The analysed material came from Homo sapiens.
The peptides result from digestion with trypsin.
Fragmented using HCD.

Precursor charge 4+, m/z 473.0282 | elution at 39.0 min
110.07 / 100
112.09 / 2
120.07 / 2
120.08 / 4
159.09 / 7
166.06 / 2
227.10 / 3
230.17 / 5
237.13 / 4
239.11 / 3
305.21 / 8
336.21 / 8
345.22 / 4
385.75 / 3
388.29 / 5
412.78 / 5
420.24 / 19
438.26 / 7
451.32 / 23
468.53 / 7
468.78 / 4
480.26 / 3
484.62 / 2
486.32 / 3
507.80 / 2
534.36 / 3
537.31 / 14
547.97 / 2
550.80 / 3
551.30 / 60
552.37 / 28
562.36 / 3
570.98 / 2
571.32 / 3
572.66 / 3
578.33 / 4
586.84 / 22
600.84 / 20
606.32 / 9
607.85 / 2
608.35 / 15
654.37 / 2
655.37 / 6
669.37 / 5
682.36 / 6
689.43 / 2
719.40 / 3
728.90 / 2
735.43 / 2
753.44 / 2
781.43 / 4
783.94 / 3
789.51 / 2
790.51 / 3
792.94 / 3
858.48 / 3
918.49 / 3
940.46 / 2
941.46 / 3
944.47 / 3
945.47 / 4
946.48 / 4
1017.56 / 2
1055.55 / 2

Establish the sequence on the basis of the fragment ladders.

The precursor is at m/z 473.0282, its charge is 4+, and its neutral mass is 1888.084 Da.

From a start of water plus a proton (19.018), the y ions read from the C-terminal end:
y1 451.32: +432.30 = K(+304.21)
y2 552.37: +101.05 = T
y3 689.43: +137.06 = H
Whole peptide (MH+) minus the last y ion: 1199.66 = a stretch of undetermined residues

For the b series, read from the N-terminus and start from a proton (1.007):
b1 420.24: +419.23 = D with the terminal +304.21
b2 606.32: +186.08 = W
b3 719.40: +113.08 = L/I

Given the precursor mass, the b ion at 719.40 and the y ion at 689.43 break bonds that are 481.27 apart: a stretch of undetermined residues

So far the sequence reads (tmtpro)-DWL[481.27]HTK(tmtpro), with masses in place of the unread parts. Each L may be isoleucine.

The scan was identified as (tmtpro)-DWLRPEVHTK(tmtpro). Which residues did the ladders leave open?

Gap 481.27 -> RPEV (481.265)
Calculated mass 1888.082 Da; observed 1888.084 Da.

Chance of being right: 99%
What each peak is:
110.07 Imm-H
112.09 Imm-R-NH3
159.09 Imm-W
227.10 internal PE
237.13 internal VH
239.11 internal HT
305.21 whole tag
336.21 y(3)-H2O^2+
345.22 y(3)^2+
385.75 y(4)-H2O^2+
420.24 b(1)
438.26 b(4)^2+
451.32 y(1)
468.53 p-H2O^4+
468.78 p-NH3^4+
480.26 b(9)^3+
507.80 y(6)^2+
534.36 y(2)-H2O
551.30 b(6)^2+
552.37 y(2)
578.33 a(2)
600.84 b(7)^2+
606.32 b(2)
669.37 b(8)^2+
689.43 y(3)
719.40 b(3)
735.43 y(9)^2+
858.48 b(4)-NH3